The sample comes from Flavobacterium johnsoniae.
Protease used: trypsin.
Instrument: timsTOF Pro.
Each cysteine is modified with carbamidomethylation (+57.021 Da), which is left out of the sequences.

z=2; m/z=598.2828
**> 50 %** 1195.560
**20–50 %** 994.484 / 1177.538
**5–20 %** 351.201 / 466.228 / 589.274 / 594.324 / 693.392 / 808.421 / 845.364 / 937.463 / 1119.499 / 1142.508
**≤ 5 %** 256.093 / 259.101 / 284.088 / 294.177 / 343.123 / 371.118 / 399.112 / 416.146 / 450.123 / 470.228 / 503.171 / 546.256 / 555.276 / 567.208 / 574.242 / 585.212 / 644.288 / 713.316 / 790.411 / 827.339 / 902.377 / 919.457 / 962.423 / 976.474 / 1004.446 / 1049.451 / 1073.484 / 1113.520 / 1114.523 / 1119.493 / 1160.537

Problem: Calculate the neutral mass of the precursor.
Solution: Neutral mass = 2 × (m/z − 1.00728) = 1194.551 Da.

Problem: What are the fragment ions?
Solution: 294.177 y2, 351.201 y3, 466.228 y4, 594.324 y5, 693.392 y6, 808.421 y7, 937.463 y8, 994.484 y9, 259.101 b3, 503.171 b5, 845.364 b8, 902.377 b9, 1049.451 b10, 790.411 y7-H2O, 919.457 y8-H2O, 976.474 y9-H2O, 546.256 y10-NH3++, 371.118 b4-NH3, 585.212 b6-NH3, 713.316 b7-NH3, 827.339 b8-H2O, 589.274 prec-H2O++, 1195.560 prec

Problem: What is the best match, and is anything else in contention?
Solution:
1. SNGEDVKDGFK [99%]

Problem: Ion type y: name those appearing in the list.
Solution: y2, y3, y4, y5, y6, y7, y8 and y9.

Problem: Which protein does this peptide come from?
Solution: Outer membrane protein beta-barrel domain-containing protein (Fjoh_0125, A5FNR0), residues 124 to 134.